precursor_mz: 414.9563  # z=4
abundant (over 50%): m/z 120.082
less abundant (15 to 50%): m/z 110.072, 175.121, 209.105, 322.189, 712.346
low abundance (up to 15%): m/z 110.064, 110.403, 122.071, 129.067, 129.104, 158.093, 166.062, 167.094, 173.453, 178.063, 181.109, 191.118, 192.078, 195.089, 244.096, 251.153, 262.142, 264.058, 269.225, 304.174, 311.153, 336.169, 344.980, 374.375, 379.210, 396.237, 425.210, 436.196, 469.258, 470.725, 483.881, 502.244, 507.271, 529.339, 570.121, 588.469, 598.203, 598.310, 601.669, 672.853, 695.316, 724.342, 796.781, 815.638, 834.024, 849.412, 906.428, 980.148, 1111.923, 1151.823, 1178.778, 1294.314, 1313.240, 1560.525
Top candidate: AHLGQFPGHNEFFR - 99%
Calculated mass: 1655.7957 Da
Backbone bonds with an ion: 11 of 13
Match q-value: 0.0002
Observed mass: 1655.796 Da
Residues whose order the peaks leave open: A1-H2
Assigned peaks: immonium H (110.072), immonium F (120.082), y1-NH3 (158.093), int. GH-CO (167.094), y1 (175.121), a2 (181.109), int. GH (195.089), b2 (209.105), int. NE (244.096), int. HL (251.153), b3 (322.189), b4 (379.210), y6++ (425.210), y3 (469.258), y8++ (502.244), b5 (507.271), y4 (598.310), y5-NH3 (695.316), y5 (712.346), y6 (849.412), y7 (906.428)

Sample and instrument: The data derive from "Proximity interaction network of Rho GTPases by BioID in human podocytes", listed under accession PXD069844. Species: Homo sapiens. Conditions of this sample: material: immortalized podocytes, streptavidin pulldown; treatment: BioID bait Cdc42; genotype: nucleotide-free mutant. The protease used was trypsin. Tandem mass spectra were obtained on Orbitrap Fusion.